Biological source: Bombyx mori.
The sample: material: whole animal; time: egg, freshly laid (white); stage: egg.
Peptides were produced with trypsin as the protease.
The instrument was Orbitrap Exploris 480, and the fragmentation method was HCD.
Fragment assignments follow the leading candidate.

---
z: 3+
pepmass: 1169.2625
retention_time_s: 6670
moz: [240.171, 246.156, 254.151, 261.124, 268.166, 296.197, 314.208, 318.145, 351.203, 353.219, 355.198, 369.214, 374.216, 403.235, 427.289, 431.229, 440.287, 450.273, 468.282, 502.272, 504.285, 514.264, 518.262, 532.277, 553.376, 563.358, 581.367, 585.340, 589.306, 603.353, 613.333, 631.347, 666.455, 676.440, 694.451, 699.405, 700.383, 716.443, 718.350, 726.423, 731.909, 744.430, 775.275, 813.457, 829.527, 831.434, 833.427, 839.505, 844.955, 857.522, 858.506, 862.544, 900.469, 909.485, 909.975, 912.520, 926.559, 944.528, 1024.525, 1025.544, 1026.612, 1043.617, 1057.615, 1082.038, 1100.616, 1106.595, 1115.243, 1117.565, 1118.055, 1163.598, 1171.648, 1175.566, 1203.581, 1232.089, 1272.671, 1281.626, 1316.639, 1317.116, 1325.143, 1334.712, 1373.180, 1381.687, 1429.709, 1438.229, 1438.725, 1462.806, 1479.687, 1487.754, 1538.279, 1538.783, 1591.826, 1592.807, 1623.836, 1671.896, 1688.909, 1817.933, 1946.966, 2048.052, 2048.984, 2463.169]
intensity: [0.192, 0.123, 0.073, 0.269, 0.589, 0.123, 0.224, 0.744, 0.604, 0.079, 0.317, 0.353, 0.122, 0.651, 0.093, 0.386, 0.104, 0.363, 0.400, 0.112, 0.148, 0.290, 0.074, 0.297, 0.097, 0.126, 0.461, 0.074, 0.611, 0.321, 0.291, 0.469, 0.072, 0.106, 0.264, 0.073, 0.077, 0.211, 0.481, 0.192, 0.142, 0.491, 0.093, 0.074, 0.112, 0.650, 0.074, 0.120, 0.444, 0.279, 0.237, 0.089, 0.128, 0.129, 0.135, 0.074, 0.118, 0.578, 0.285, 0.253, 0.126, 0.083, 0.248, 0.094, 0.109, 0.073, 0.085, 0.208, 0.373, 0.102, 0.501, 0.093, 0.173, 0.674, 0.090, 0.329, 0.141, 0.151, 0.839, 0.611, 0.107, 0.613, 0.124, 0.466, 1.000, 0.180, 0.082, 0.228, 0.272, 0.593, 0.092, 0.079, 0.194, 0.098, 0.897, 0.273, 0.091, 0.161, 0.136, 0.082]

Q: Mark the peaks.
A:
246.156 → y2
374.216 → y3
502.272 → y4
589.306 → y5
718.350 → y6
831.434 → y7
1057.615 → y9
1171.648 → y10
1334.712 → y11
1462.806 → y12
731.909 → y12²⁺
1591.826 → y13
1688.909 → y14
844.955 → y14²⁺
1817.933 → y15
909.485 → y15²⁺
1946.966 → y16
2048.052 → y17
1024.525 → y17²⁺
1082.038 → y18²⁺
1117.565 → y19²⁺
1203.581 → y21²⁺
2463.169 → y22
1232.089 → y22²⁺
1325.143 → y24²⁺
1381.687 → y25²⁺
1438.229 → y26²⁺
1487.754 → y27²⁺
1538.279 → y28²⁺
261.124 → b2
318.145 → b3
431.229 → b4
532.277 → b5
631.347 → b6
744.430 → b7
857.522 → b8
1043.617 → b10
1272.671 → b13
1281.626 → b24²⁺
1671.896 → y14-NH3
900.469 → y15-H2O²⁺
1316.639 → y24-NH3²⁺
1373.180 → y25-NH3²⁺
1429.709 → y26-NH3²⁺
514.264 → b5-H2O
613.333 → b6-H2O
726.423 → b7-H2O
839.505 → b8-H2O
403.235 → a4
504.285 → a5
603.353 → a6
1163.598 → prec-NH3³⁺
268.166 → int. PGL
296.197 → int. LTV-H2O
314.208 → int. LTV
355.198 → int. PEK
369.214 → int. PGLT
427.289 → int. LTVL
468.282 → int. PGLTV
518.262 → int. PEKY
581.367 → int. PGLTVL
1438.725 → y26²⁺ iso1
1538.783 → y28²⁺ iso1

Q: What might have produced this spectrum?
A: YPGLTVLLSVGGDADTEEPEKYNLLLESQQAR - very strong, 99%

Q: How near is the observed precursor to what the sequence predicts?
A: Against the calculated m/z of 1169.2614, the error is +0.9 ppm.

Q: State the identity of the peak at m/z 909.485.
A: The identity of the m/z 909.485 peak is y15²⁺: the last 15 residues (EPEKYNLLLESQQAR), charge 2+.

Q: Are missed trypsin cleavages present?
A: Missed after K21; count 1.